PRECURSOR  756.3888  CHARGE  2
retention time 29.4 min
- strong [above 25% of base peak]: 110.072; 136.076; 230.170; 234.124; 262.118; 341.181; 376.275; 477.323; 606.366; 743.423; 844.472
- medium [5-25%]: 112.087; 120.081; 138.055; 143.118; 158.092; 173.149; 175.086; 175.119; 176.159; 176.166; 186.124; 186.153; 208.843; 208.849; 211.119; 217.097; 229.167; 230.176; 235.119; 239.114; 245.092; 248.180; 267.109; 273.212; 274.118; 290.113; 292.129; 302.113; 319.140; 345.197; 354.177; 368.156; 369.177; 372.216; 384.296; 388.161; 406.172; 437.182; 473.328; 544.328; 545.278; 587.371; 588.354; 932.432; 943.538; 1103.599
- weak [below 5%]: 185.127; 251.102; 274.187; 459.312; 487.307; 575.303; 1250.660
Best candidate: NFGSYVTHETK(tmt)
P(correct): 99%
Monoisotopic mass: 1510.7619 Da
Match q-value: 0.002
Observed mass: 1510.763 Da
Residues the ladder does not order: N1-F2
Fragment annotation:
230.17 → tag ion
606.37 → y3
477.32 → y2
136.08 → Y immonium
376.28 → y1
234.12 → a2
262.12 → b2
110.07 → H immonium
743.42 → y4
844.47 → y5
120.08 → F immonium
239.11 → internal TH
267.11 → internal HE
588.35 → y3-H2O
319.14 → b3
388.16 → b4-H2O
245.09 → b2-NH3
274.12 → internal FGS-H2O
943.54 → y6
368.16 → internal THE
292.13 → internal FGS
302.11 → b3-NH3
406.17 → b4
211.12 → internal TH-CO
251.10 → internal SY
459.31 → y2-H2O
1250.66 → y9

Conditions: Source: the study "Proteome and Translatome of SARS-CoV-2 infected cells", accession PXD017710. Sample organism: Homo sapiens. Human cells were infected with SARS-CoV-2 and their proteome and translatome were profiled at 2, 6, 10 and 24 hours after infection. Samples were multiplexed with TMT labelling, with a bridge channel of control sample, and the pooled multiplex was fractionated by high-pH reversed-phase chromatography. Sample details: run type: fraction series; material: cells; fraction: 2. Protease: trypsin. These are HCD spectra acquired on Q Exactive HF.